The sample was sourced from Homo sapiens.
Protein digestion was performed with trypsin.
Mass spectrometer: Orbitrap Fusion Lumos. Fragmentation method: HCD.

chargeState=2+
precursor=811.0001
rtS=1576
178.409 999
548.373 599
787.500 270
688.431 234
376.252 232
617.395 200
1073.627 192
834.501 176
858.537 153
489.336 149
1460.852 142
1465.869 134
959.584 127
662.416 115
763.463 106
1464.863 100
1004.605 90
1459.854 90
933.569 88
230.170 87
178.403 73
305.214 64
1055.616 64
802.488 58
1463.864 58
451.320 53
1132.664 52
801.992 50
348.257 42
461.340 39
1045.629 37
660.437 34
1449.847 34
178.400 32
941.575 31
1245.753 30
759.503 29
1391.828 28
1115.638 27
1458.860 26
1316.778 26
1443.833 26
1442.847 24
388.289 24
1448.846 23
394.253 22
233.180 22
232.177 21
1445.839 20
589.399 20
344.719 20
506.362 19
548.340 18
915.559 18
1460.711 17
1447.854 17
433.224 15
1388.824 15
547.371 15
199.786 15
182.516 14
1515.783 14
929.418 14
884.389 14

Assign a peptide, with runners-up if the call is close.
(+304.21)-AIQAVATNPK(+304.21) - almost certain

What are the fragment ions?
305.214 (intact tag), 348.257 (a1), 376.252 (b1), 451.320 (y1), 461.340 (a2), 489.336 (b2), 548.373 (y2), 589.399 (a3), 617.395 (b3), 660.437 (a4), 662.416 (y3), 688.431 (b4), 759.503 (a5), 763.463 (y4), 787.500 (b5), 801.992 (parent-H2O++), 802.488 (parent-NH3++), 834.501 (y5), 858.537 (b6), 915.559 (y6-H2O), 933.569 (y6), 941.575 (b7-H2O), 959.584 (b7), 1004.605 (y7), 1045.629 (a8), 1055.616 (b8-H2O), 1073.627 (b8), 1115.638 (y8-NH3), 1132.664 (y8), 1245.753 (y9)

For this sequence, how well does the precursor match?
The error is 0.0 ppm, given a calculated m/z of 811.0001.

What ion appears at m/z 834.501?
Ion: y5. m/z: 834.501. Corresponds to the last 5 residues (ATNPK), charge 1+.